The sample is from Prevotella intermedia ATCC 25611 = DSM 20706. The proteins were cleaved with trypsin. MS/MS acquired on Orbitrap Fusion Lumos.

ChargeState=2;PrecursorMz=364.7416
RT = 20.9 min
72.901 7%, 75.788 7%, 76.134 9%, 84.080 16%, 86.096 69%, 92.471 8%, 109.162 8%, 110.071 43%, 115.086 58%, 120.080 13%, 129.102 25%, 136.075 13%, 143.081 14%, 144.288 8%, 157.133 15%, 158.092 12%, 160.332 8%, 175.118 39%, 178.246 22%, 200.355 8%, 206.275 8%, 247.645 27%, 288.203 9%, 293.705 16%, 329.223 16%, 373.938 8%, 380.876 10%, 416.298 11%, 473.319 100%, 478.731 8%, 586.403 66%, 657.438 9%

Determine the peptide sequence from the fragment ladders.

Precursor neutral mass is 727.469 Da (m/z 364.7416, charge state 2+).

Here is the y series, read from the C-terminus and starting from water plus a proton (19.018):
y1 175.118: +156.100 = R
y2 288.203: +113.085 = L/I
y3 416.298: +128.095 = K
y4 473.319: +57.021 = G
y5 586.403: +113.084 = L/I
y6 657.438: +71.035 = A
From the end of the y ladder to the whole peptide (MH+): 71.04 = A

The spectrum is assigned to AALGKIR, calculated mass 727.470 Da. The ladders do not distinguish L from I.

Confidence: firm
Assignments:
mz,ion
473.319,y4
86.096,immonium L/I
586.403,y5
115.086,a2
175.118,y1
84.080,immonium K-NH3
293.705,y5^2
329.223,y6^2
143.081,b2
158.092,y1-NH3
416.298,y3
288.203,y2
657.438,y6